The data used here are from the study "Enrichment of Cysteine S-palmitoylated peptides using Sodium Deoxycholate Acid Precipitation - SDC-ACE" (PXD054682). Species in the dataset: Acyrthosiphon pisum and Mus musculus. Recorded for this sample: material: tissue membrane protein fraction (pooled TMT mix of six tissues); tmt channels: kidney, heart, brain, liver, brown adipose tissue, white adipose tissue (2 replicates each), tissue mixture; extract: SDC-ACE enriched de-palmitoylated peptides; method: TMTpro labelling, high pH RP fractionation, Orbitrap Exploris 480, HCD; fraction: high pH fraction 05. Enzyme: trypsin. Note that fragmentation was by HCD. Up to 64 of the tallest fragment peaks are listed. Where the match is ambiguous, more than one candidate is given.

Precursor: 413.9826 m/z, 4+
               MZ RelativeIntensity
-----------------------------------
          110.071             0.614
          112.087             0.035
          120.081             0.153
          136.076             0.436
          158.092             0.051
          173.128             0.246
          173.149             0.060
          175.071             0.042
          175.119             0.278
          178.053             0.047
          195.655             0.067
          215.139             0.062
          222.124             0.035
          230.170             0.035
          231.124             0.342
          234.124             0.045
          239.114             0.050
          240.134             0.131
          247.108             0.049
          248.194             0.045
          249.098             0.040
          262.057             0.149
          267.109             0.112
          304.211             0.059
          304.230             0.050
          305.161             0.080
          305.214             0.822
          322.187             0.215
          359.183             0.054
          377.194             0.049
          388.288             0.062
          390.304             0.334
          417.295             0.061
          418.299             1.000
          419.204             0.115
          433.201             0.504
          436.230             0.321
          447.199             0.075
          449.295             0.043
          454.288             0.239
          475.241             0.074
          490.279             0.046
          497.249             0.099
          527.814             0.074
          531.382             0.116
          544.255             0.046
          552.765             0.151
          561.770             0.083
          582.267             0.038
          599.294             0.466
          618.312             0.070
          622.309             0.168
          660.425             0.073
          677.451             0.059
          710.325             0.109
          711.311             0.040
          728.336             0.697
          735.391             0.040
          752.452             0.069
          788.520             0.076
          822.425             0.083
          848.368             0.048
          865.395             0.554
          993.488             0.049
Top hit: LLEK(+304.21)HEYNFR
Chance of being right: 0.99
Lower-ranked matches: none found
Chemical formula: C70[13C]7H118N18[15N]2O20 | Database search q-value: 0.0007 | Neutral mass: 1651.901 Da | Order not shown by the fragments: L1-K4
Assignments: 305.214 (tag ion) | 728.336 (y5+) | 110.071 (imm. H) | 865.395 (y6+) | 433.201 (y6++) | 599.294 (y4+) | 136.076 (imm. Y) | 436.230 (y3+) | 175.119 (y1+) | 454.288 (b5-H2O++) | 322.187 (y2+) | 120.081 (imm. F) | 419.204 (y3-NH3+) | 267.109 (internal-HE) | 710.325 (y5-H2O+) | 305.161 (y2-NH3+) | 788.520 (b4+) | 527.814 (b6++) | 158.092 (y1-NH3+) | 239.114 (internal-HE-CO) | 848.368 (y6-NH3+) | 711.311 (y5-NH3+) | 249.098 (internal-HE-H2O) | 582.267 (y4-NH3+) | 112.087 (imm. R-NH3)